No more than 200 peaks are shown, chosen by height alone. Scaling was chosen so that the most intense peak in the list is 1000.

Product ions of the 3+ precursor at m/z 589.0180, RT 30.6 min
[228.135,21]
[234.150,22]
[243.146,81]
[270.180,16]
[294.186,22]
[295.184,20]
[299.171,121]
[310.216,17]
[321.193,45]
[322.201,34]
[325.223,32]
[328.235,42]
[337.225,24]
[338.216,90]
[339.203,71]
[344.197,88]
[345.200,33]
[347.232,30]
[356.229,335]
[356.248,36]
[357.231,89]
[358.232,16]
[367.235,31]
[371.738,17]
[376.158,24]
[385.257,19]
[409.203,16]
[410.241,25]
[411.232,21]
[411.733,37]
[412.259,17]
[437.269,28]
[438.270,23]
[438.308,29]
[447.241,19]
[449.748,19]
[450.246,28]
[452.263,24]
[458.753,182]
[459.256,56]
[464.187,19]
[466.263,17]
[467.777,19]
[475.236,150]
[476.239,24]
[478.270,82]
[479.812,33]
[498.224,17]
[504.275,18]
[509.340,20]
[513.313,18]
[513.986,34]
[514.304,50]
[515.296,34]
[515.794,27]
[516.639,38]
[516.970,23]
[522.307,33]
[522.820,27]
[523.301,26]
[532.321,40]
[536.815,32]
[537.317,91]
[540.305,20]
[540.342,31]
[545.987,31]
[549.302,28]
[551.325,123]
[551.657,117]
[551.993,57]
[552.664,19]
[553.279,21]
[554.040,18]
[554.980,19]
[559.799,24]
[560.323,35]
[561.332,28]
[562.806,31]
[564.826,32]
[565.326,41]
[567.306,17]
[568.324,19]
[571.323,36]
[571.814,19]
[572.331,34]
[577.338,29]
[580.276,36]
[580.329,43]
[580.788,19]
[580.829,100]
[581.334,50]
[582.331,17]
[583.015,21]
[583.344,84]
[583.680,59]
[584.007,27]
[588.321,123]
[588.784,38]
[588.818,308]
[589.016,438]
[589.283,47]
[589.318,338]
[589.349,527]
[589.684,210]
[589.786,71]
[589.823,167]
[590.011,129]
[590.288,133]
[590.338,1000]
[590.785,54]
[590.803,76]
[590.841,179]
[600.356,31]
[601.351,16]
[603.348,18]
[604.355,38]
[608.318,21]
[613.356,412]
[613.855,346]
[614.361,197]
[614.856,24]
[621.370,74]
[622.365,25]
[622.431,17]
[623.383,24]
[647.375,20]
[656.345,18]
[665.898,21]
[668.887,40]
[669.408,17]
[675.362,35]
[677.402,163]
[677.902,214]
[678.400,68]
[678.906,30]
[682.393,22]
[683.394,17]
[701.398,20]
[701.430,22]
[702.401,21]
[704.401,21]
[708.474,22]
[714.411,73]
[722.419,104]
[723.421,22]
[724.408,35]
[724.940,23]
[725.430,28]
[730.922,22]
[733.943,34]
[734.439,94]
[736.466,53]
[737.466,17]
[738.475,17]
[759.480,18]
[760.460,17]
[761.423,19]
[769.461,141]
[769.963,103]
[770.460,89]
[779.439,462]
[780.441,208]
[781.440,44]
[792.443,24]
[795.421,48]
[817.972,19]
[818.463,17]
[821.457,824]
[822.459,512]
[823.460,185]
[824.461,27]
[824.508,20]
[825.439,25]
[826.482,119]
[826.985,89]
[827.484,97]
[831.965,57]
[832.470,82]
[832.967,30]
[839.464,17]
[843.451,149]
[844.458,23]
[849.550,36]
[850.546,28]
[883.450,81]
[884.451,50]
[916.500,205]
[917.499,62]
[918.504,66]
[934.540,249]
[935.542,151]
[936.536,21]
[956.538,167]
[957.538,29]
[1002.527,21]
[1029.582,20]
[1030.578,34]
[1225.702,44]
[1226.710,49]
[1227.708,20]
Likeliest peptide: INALKPVIHGTVSFIR
Match confidence: 0.99
Calculated mass: 1764.0410 Da
Mass error: -5.0 ppm
Intensity explained: 41%
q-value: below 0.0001
Residues whose order the peaks leave open: F14-R16
Peak assignments: 228.135 = b2; 299.171 = b3; 325.223 = int KPV; 412.259 = b4; 438.308 = int LKPV; 449.748 = y8-H2O^2+; 450.246 = y8-NH3^2+; 458.753 = y8^2+; 459.256 = y8^2+ isotope; 513.313 = b10-H2O^2+; 515.296 = y9^2+; 515.794 = y9^2+ isotope; 522.307 = y4; 540.342 = b5; 551.325 = y15^3+; 551.657 = y15^3+ isotope; 551.993 = y15^3+ 2nd isotope; 564.826 = y10^2+; 565.326 = y10^2+ isotope; 583.015 = parent-H2O^3+; 583.344 = parent-NH3^3+; 583.680 = parent-NH3^3+ isotope; 589.016 = parent^3+; 589.349 = parent^3+ isotope; 589.684 = parent^3+ 2nd isotope; 613.356 = y11^2+; 613.855 = y11^2+ isotope; 614.361 = y11^2+ 2nd isotope; 621.370 = y5; 665.898 = b13^2+; 668.887 = y12-NH3^2+; 677.402 = y12^2+; 677.902 = y12^2+ isotope; 678.400 = y12^2+ 2nd isotope; 678.906 = y12^2+ 3rd isotope; 704.401 = y6-H2O; 708.474 = a7; 722.419 = y6; 723.421 = y6 isotope; 724.940 = y13-H2O^2+; 725.430 = y13-NH3^2+; 730.922 = b14-NH3^2+; 733.943 = y13^2+; 736.466 = b7; 737.466 = b7 isotope; 760.460 = y14-H2O^2+; 761.423 = y7-H2O; 769.461 = y14^2+; 769.963 = y14^2+ isotope; 770.460 = y14^2+ 2nd isotope; 779.439 = y7; 780.441 = y7 isotope; 781.440 = y7 2nd isotope; 817.972 = y15-NH3^2+; 826.482 = y15^2+; 826.985 = y15^2+ isotope; 827.484 = y15^2+ 2nd isotope; 849.550 = b8; 850.546 = b8 isotope; 916.500 = y8; 917.499 = y8 isotope; 918.504 = y8 2nd isotope; 1029.582 = y9; 1225.702 = y11; 1226.710 = b12-NH3; 1227.708 = b12-NH3 isotope

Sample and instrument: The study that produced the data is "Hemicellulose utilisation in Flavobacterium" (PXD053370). The sample was obtained from Flavobacterium sp. F52. Conditions of this sample: strain: DSM2064 (UW101); material: whole cells; medium: minimal A medium with xyloglucan. The digest was prepared with trypsin. Instrument of acquisition: Orbitrap Fusion.